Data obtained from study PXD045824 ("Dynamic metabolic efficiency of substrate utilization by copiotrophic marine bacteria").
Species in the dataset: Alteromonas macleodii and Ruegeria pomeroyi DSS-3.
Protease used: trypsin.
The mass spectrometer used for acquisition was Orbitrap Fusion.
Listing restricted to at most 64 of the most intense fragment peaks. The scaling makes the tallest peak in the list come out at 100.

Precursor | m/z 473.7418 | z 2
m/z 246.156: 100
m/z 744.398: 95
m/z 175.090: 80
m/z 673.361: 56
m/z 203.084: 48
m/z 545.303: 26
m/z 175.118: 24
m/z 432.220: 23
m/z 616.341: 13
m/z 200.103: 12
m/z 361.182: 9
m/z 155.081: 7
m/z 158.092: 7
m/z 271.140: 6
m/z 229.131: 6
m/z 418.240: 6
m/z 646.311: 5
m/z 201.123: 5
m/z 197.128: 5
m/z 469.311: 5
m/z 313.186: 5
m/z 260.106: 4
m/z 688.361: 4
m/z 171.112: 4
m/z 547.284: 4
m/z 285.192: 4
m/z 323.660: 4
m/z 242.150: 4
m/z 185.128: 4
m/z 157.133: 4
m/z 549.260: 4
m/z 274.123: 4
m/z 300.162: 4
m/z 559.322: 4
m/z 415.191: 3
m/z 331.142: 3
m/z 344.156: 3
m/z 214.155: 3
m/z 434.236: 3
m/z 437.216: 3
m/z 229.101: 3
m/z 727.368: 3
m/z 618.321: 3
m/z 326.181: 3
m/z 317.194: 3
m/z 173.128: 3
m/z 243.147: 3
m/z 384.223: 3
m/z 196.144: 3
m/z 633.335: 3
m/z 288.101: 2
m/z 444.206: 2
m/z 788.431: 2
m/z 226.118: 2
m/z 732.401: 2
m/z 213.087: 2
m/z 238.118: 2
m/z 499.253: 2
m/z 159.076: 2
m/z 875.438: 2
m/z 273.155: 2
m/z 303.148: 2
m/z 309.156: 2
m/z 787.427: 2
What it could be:
1) AMAGALADAR: 99%
Modifications: none | Explained intensity: 81% | Backbone bonds with an ion: 9 of 9 | Residues the ladder does not order: none
Assignments: internal AL-CO = 157.133, y1-NH3 = 158.092, a2 = 175.090, y1 = 175.118, internal AL = 185.128, internal AGA = 200.103, b2 = 203.084, y2-NH3 = 229.131, internal GAL = 242.150, y2 = 246.156, internal MAG = 260.106, y5²⁺ = 273.155, b3 = 274.123, y6-NH3²⁺ = 300.162, a4 = 303.148, internal AGAL = 313.186, b4 = 331.142, y3-NH3 = 344.156, y3 = 361.182, y4-NH3 = 415.191, y4 = 432.220, y5 = 545.303, y6 = 616.341, y7 = 673.361, y8-NH3 = 727.368, y8 = 744.398, y9 = 875.438